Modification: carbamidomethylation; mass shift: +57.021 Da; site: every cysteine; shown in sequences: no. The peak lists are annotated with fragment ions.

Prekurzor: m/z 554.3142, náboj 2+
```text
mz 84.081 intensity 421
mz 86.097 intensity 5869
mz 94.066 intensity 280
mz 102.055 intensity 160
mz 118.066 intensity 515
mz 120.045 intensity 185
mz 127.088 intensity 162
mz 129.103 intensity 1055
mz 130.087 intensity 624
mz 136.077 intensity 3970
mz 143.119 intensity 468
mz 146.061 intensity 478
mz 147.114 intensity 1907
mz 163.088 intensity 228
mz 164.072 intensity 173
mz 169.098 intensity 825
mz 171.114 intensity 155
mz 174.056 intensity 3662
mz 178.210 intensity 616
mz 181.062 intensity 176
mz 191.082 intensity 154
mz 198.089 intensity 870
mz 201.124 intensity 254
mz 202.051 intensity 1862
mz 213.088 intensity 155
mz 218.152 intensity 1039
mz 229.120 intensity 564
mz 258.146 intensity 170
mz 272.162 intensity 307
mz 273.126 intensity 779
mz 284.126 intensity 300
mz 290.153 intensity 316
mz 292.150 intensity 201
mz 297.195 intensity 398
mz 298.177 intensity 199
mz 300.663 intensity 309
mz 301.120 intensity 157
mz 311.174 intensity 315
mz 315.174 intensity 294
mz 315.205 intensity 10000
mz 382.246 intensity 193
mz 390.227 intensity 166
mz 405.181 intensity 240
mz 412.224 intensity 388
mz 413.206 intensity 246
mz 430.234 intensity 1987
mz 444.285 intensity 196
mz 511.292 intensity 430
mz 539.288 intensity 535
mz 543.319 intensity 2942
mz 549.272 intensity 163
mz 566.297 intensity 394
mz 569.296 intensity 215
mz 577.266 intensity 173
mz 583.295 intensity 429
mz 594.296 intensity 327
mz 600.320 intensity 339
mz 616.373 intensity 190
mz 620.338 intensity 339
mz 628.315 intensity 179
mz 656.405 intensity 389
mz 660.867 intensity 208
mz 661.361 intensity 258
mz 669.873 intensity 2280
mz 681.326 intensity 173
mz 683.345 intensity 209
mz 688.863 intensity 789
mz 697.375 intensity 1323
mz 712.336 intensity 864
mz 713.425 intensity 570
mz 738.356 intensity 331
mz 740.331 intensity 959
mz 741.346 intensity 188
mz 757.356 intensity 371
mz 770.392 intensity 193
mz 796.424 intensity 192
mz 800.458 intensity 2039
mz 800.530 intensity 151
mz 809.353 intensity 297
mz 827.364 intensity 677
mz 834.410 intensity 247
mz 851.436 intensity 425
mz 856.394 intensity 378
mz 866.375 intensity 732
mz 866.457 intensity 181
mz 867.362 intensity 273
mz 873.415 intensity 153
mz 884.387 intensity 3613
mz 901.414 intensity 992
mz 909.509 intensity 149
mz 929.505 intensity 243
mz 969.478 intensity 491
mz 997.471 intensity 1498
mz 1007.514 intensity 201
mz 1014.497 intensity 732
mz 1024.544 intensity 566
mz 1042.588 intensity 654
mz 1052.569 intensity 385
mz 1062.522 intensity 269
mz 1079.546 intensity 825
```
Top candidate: unidentified
Measured neutral mass: 1106.614 Da

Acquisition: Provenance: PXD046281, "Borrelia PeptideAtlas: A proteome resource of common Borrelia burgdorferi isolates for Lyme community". The sample was obtained from Borreliella burgdorferi. Sample conditions: run type: fraction series; strain: B31-5A4; extract: total proteome, high pH reversed-phase fractionation; fraction: fraction 4.